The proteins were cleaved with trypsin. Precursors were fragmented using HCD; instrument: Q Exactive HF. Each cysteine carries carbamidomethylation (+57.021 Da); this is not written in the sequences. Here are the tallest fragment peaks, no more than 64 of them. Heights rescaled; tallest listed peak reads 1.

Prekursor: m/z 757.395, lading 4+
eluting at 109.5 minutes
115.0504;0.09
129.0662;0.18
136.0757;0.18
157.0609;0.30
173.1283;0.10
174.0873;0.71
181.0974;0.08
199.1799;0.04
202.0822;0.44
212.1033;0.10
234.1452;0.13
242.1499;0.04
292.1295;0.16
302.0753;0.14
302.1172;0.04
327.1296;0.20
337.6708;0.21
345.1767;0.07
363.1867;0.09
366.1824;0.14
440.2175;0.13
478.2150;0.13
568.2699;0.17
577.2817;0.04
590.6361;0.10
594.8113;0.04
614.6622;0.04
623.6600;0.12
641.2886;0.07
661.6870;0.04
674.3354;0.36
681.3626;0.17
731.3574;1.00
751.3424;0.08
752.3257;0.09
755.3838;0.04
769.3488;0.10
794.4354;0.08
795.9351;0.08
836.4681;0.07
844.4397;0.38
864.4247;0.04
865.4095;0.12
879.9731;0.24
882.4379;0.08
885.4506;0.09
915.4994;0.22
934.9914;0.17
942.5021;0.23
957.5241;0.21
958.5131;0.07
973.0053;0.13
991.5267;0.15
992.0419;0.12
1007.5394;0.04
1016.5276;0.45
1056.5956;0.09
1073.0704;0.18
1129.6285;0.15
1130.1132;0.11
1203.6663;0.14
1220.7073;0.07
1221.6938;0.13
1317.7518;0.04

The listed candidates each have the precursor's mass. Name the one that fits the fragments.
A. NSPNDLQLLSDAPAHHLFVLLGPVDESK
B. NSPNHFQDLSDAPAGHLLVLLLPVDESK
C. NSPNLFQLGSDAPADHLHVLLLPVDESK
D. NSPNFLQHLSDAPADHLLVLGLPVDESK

A, peptide NSPNDLQLLSDAPAHHLFVLLGPVDESK. A count of matched b and y ions gives 23 for A, 8 for B, 8 for C and 11 for D.

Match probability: 0.99
Peak assignments: a2 = 174.0873, b2 = 202.0822, PN internal = 212.1033, y2 = 234.1452, LQ internal = 242.1499, PND internal = 327.1296, y6²⁺ = 337.6708, y3-H2O = 345.1767, y3 = 363.1867, y7²⁺ = 366.1824, PNDL internal = 440.2175, y4 = 478.2150, PNDLQ internal = 568.2699, y5 = 577.2817, b6 = 641.2886, y6 = 674.3354, y7 = 731.3574, b7-H2O = 751.3424, b7-NH3 = 752.3257, b7 = 769.3488, y14²⁺ = 795.9351, y8 = 844.4397, b8-H2O = 864.4247, b8-NH3 = 865.4095, y16²⁺ = 879.9731, b8 = 882.4379, y17²⁺ = 915.4994, y26³⁺ = 942.5021, y9 = 957.5241, y18²⁺ = 973.0053, y19²⁺ = 1016.5276, y10 = 1056.5956, y20²⁺ = 1073.0704, y11 = 1203.6663